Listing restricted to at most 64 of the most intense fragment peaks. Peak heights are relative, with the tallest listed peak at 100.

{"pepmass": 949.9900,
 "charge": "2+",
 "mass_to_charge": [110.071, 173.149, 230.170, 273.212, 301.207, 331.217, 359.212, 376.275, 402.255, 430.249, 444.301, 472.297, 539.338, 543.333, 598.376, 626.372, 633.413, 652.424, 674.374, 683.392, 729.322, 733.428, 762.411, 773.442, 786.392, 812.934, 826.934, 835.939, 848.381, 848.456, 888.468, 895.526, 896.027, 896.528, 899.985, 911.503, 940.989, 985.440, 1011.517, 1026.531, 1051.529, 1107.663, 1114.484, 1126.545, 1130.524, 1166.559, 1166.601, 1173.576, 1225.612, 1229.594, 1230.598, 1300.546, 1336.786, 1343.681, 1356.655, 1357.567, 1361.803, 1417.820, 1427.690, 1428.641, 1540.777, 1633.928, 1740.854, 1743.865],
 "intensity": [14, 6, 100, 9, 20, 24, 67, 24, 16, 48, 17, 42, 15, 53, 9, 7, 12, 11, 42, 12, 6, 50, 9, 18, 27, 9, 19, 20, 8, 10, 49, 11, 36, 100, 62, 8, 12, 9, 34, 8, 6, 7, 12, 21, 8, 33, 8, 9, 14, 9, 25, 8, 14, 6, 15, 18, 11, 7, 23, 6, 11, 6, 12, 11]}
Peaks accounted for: 230.170 = intact tag | 331.217 = a1 | 359.212 = b1 | 376.275 = y1 | 444.301 = a2 | 472.297 = b2 | 543.333 = b3 | 674.374 = b4 | 733.428 = y3 | 773.442 = b5 | 848.456 = y4 | 888.468 = b6 | 940.989 = p-H2O++ | 1011.517 = y5 | 1051.529 = b7 | 1126.545 = y6 | 1166.559 = b8 | 1225.612 = y7 | 1356.655 = y8 | 1427.690 = y9 | 1540.777 = y10
Peptide candidates: {"(tmt)-EIAMVDYDK(succ)EK(tmt)": "very likely, 90%"}
Modifications: a TMT 6/10/11-plex tag on the N-terminus, succinylation on K9 and a TMT 6/10/11-plex tag on K11 | Molecular formula: C78[13C]8H137N15[15N]2O28S | Theoretical neutral mass: 1897.9749 Da | Error: -5.0 ppm | Share of listed intensity explained: 49% | Order taken from the database: K9-E10

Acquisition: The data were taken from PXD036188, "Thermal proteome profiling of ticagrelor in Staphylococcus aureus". Sample organism: Staphylococcus aureus. The sample: tmt mix: ticagrelor doses and temperatures (2D thermal proteome profiling). The enzyme used for digestion was trypsin. The experiment used Q Exactive as its mass spectrometer.